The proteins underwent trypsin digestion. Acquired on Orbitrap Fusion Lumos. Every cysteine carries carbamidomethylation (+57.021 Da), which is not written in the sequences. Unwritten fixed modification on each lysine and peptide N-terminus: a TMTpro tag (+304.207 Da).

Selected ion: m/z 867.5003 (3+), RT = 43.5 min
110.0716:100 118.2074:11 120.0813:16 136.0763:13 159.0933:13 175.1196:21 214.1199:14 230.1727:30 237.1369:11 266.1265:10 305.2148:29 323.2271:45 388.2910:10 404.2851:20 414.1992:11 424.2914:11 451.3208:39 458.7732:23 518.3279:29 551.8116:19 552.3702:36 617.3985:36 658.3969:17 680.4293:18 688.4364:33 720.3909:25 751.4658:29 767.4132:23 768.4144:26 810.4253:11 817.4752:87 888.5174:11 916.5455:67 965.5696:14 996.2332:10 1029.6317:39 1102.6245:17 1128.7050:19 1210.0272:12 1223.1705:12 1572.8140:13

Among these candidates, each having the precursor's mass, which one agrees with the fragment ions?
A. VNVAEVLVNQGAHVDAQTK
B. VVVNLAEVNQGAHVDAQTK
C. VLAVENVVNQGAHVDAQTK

A - VNVAEVLVNQGAHVDAQTK. Match counts for b and y ions: 15 for A, 10 for B and 10 for C.

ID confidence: secure
Peak annotations:
| m/z | ion |
|---|---|
| 110.0716 | imm H |
| 214.1199 | int(NV) |
| 237.1369 | int(HV) |
| 266.1265 | int(GAH) |
| 305.2148 | whole tag |
| 404.2851 | b1 |
| 414.1992 | int(NVAE) |
| 451.3208 | y1 |
| 518.3279 | b2 |
| 551.8116 | y7++ |
| 552.3702 | y2 |
| 617.3985 | b3 |
| 680.4293 | y3 |
| 688.4364 | b4 |
| 751.4658 | y4 |
| 817.4752 | b5 |
| 916.5455 | b6 |
| 965.5696 | y6 |
| 1029.6317 | b7 |
| 1102.6245 | y7 |
| 1128.7050 | b8 |